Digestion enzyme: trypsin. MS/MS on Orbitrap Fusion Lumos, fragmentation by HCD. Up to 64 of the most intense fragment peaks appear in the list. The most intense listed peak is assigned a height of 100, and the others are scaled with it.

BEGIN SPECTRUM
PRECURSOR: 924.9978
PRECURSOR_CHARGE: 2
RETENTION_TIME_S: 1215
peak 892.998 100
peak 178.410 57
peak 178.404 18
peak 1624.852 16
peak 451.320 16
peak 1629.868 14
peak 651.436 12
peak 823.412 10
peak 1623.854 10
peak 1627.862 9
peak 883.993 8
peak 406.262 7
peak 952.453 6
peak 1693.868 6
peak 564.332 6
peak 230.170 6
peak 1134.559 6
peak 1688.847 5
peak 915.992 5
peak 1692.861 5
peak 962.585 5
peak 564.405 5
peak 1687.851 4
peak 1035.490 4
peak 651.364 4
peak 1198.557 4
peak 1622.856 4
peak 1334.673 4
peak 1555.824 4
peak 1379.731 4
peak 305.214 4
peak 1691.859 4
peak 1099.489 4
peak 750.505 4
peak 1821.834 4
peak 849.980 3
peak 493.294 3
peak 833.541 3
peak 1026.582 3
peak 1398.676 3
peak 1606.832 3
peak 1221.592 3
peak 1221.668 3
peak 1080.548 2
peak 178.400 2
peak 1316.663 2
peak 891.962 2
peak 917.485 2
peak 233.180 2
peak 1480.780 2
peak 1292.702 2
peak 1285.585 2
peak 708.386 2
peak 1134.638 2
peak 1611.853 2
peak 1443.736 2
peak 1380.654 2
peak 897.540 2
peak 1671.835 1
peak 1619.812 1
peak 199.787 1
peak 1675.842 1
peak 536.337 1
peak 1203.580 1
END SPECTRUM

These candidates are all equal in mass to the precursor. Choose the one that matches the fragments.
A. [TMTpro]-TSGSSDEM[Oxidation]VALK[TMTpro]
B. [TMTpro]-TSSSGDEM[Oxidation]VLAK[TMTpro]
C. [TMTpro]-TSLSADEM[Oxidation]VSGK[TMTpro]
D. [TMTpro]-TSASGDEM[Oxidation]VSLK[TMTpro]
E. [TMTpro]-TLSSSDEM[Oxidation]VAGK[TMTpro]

Option D, [TMTpro]-TSASGDEM[Oxidation]VSLK[TMTpro].

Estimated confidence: high, 99%
Labelled peaks: 305.21: tag ion; 406.26: b1+; 451.32: y1+; 493.29: b2+; 536.34: a3+; 564.33: b3+; 564.41: y2+; 651.36: b4+; 651.44: y3+; 708.39: b5+; 750.51: y4+; 823.41: b6+; 833.54: y5-CH4SO+; 893.00: precursor-CH4SO++; 897.54: y5+; 915.99: precursor-H2O++; 952.45: b7+; 962.59: y6-CH4SO+; 1026.58: y6+; 1035.49: b8-CH4SO+; 1099.49: b8+; 1134.56: b9-CH4SO+; 1134.64: y8-CH4SO+; 1198.56: b9+; 1221.59: b10-CH4SO+; 1221.67: y9-CH4SO+; 1285.59: b10+; 1292.70: y10-CH4SO+; 1334.67: b11-CH4SO+; 1379.73: y11-CH4SO+; 1380.65: b11-H2O+; 1398.68: b11+; 1443.74: y11+